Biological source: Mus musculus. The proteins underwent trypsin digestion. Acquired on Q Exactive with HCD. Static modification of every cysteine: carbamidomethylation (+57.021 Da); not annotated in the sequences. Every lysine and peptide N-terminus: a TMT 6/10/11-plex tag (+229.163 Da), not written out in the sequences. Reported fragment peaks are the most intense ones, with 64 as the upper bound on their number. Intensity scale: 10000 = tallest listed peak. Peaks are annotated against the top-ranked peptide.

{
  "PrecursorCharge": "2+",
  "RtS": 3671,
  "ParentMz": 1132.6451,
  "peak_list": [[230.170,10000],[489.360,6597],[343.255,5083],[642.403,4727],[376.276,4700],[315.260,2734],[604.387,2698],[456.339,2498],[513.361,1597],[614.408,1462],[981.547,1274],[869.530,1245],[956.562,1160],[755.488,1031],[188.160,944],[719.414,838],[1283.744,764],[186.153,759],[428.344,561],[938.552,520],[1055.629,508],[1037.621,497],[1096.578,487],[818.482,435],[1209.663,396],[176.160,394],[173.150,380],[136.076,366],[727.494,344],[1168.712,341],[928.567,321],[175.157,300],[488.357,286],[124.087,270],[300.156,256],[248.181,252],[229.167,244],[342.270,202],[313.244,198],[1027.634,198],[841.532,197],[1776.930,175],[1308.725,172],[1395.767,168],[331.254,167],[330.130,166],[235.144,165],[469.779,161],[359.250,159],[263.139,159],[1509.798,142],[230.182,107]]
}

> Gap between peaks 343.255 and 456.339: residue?
Taking the difference yields 113.084, in agreement with leucine or isoleucine (L/I), residue mass 113.084.

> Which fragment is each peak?
230.170  whole tag
489.360  y2
343.255  b1
642.403  b4
376.276  y1
315.260  a1
604.387  y3
456.339  b2
513.361  b3
614.408  a4
981.547  y6
869.530  b6
956.562  b7
755.488  b5
719.414  y4
1283.744  b10
428.344  a2
938.552  b7-H2O
1055.629  b8
1037.621  b8-H2O
1096.578  y7
818.482  y5
1209.663  y8
136.076  imm. Y
727.494  a5
1168.712  b9
928.567  a7
300.156  internal LGE
1027.634  a8
841.532  a6
1308.725  y9
1395.767  y10
330.130  internal VDD
235.144  internal YV-CO
359.250  y1-NH3
263.139  internal YV
1509.798  y11

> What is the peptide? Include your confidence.
LLGEINSVIDYVDDIK (prob. 99%)